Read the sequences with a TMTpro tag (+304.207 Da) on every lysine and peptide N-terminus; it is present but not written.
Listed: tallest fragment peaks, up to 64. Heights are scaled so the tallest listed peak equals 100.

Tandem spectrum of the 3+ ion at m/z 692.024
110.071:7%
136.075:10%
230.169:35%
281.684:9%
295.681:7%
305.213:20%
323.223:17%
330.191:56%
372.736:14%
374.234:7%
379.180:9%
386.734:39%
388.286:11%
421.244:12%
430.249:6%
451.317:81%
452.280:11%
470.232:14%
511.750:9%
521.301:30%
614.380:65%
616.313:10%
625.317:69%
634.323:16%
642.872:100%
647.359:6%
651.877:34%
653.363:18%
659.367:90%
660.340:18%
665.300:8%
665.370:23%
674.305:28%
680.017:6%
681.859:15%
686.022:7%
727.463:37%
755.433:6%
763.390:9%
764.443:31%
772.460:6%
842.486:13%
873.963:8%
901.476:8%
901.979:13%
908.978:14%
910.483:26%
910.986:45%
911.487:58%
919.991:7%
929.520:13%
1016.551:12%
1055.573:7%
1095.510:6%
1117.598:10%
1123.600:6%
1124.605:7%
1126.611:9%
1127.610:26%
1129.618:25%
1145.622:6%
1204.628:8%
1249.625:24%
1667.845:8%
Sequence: RES[Phospho]LSTSSDLYK
Est. probability: 99%
Chemical formula: C74[13C]14H147N18[15N]4O32P | Bonds covered: 10 of 11
Annotation: imm. Y 136.075, b2²⁺ 295.681, whole tag 305.213, b3-H3PO4²⁺ 330.191, b3²⁺ 379.180, b4-H3PO4²⁺ 386.734, b5-H3PO4²⁺ 430.249, y1 451.317, b5-H2O²⁺ 470.232, y2 614.380, b9-H3PO4²⁺ 625.317, y9²⁺ 659.367, b9-H2O²⁺ 665.300, b9²⁺ 674.305, b10-H3PO4²⁺ 681.859, prec-H2O³⁺ 686.022, y3 727.463, b11-H3PO4²⁺ 763.390, b4-H3PO4 772.460, y4 842.486, y5 929.520, y6 1016.551, y7 1117.598, y8 1204.628, b9-H3PO4 1249.625

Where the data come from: Protease used: trypsin. Fragmentation type: HCD.